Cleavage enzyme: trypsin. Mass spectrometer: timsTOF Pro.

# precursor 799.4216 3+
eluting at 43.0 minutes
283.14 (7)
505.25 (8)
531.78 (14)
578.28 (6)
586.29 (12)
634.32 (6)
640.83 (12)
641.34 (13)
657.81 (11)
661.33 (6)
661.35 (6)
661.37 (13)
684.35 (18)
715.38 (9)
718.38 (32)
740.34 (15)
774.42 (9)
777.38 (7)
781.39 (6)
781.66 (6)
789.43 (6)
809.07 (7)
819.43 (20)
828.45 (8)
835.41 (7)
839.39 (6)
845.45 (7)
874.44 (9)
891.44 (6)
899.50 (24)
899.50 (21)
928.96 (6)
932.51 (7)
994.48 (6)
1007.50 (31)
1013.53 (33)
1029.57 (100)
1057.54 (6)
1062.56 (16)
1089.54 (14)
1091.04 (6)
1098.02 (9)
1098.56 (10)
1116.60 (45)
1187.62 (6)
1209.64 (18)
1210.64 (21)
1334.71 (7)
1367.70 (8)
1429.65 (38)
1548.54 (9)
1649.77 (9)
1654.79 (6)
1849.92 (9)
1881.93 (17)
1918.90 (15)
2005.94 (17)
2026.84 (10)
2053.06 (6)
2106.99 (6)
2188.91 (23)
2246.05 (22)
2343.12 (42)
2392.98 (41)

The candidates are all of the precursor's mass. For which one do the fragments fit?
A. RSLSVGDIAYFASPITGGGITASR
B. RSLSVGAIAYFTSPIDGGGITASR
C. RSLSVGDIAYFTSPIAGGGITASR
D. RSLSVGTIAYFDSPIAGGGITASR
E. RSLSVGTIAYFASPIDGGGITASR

The peptide is RSLSVGDIAYFASPITGGGITASR (A). Count of matched b and y ions: 19 for A, 3 for B, 12 for C, 4 for D and 3 for E.

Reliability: high, 99%
Explained peaks: [(1029.57, "y11+"), (1116.60, "y12+"), (718.38, "y8+"), (899.50, "b9+"), (1210.64, "b11+ iso1"), (819.43, "y9+"), (684.35, "b13++"), (1209.64, "b11+"), (1062.56, "b10+"), (531.78, "b10++"), (641.34, "b12++ iso1"), (661.37, "y7+"), (640.83, "b12++"), (715.38, "b7+"), (1849.92, "b19+"), (828.45, "b8+"), (1367.70, "b13+"), (932.51, "y10+"), (1334.71, "y14+"), (789.43, "b15++"), (1187.62, "y13+")]